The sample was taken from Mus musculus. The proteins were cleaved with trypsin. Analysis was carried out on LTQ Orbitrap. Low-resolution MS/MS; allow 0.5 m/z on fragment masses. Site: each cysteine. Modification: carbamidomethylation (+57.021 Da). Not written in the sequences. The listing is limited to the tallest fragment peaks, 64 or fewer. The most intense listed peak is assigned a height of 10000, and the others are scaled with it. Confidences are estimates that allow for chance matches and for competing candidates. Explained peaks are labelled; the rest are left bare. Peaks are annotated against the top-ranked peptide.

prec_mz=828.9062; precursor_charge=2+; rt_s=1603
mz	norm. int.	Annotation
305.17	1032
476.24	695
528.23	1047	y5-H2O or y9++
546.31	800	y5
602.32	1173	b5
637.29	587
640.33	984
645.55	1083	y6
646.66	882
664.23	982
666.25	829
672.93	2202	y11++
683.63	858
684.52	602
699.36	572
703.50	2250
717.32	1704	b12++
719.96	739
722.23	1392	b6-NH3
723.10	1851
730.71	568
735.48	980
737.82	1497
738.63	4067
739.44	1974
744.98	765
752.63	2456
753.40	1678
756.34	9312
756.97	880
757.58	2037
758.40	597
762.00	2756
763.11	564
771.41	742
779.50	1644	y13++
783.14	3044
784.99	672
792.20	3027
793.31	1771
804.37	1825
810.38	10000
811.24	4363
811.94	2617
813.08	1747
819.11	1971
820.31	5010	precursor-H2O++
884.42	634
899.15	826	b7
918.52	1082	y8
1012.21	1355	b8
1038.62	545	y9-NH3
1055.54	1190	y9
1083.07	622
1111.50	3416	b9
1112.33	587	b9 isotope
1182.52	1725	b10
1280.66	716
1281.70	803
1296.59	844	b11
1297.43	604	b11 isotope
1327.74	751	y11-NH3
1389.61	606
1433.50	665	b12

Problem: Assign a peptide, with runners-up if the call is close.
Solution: VNVCEHCLVANHAK[Label:13C(6)]
Confidence: 99%

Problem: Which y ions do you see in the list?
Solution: y5, y6, y8, y9, y11 and y13.

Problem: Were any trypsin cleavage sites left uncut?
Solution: No.